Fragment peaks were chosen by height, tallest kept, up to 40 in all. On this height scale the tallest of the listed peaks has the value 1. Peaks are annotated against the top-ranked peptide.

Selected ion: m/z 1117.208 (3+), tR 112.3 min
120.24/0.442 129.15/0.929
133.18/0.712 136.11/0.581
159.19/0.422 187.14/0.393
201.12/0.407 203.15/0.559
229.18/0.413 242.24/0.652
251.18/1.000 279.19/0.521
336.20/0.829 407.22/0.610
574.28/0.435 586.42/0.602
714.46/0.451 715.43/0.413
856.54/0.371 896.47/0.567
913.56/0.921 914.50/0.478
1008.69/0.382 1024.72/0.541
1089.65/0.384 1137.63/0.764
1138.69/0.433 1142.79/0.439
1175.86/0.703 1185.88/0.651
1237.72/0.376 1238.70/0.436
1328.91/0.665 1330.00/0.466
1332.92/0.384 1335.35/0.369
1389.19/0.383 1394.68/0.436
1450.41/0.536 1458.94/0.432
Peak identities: 120.24 (imm F); 129.15 (y1-H2O); 136.11 (imm Y); 251.18 (a2); 279.19 (b2); 336.20 (b3); 586.42 (y6-H2O); 896.47 (y8); 1024.72 (y26+++ or y9); 1137.63 (y10); 1138.69 (y10 M+1); 1328.91 (y22++); 1394.68 (y23++)
Putative IDs:
#1 FMGVQMETFMLHYQDLLQLQYEGVAVMK (confidence 0.90)
PTMs: none
Calculated mass: 3348.6055 Da
Intensity explained: 39%
Bond coverage: 6 of 27
Protein: Ras GTPase-activating-like protein IQGAP1 (IQGAP1, P46940)
Position in protein: 1607-1634
Stretches of unproven order: F1-M2, V4-Q5, E7-Q18, L19-Q20, Y21-K28

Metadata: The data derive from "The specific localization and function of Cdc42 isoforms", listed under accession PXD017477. The analysed material came from Homo sapiens. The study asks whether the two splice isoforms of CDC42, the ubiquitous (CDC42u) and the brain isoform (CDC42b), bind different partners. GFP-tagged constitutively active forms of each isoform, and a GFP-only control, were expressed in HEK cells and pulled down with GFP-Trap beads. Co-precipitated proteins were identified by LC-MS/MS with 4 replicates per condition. Sample conditions: strain: HEK; material: cell lysate; extract: GFP-Trap immunoprecipitation, on-bead trypsin/LysC digest; time: 2 days after transfection. The proteins underwent trypsin digestion. Instrument and fragmentation method: Orbitrap Fusion, HCD. Fragment tolerance: 0.5 m/z.